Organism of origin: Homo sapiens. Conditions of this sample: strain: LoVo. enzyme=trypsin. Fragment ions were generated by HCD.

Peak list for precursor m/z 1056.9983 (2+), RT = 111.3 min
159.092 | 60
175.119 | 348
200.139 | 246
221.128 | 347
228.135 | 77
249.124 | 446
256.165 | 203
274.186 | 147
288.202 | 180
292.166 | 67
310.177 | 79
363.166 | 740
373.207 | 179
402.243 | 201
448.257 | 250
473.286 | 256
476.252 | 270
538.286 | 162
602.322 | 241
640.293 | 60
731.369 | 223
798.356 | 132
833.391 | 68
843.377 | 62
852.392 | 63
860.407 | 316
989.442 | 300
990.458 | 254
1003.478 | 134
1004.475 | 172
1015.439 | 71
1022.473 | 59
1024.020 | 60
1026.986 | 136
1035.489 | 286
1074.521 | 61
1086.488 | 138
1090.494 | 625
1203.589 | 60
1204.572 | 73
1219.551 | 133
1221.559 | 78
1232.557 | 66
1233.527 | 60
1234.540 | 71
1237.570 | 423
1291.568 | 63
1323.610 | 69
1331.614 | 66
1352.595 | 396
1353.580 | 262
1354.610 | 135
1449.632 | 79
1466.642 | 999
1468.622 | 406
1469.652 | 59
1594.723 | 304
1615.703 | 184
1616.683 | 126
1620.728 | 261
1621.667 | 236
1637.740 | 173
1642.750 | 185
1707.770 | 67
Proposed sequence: TFNIK[Carbamyl]NDFTEEEEAQVR
Probability: 98%
Formula: C90H137N25O34 | Calculated monoisotopic mass: 2111.9760 Da | Matched intensity: 59% | Cleavages seen: 15 of 16 | Observed mass: 2111.982 Da | Order not fixed by the main ion series: T1-F2
Peak assignments:
* 175.119 = y1
* 200.139 = internal-NI-CO
* 221.128 = a2
* 228.135 = internal-NI
* 249.124 = b2
* 274.186 = y2
* 363.166 = b3
* 402.243 = y3
* 448.257 = a4
* 473.286 = y4
* 476.252 = b4
* 602.322 = y5
* 731.369 = y6
* 843.377 = y7-NH3
* 860.407 = y7
* 989.442 = y8
* 1090.494 = y9
* 1219.551 = y10-H2O
* 1237.570 = y10
* 1352.595 = y11
* 1449.632 = y12-NH3
* 1466.642 = y12
* 1620.728 = y13-NH3
* 1637.740 = y13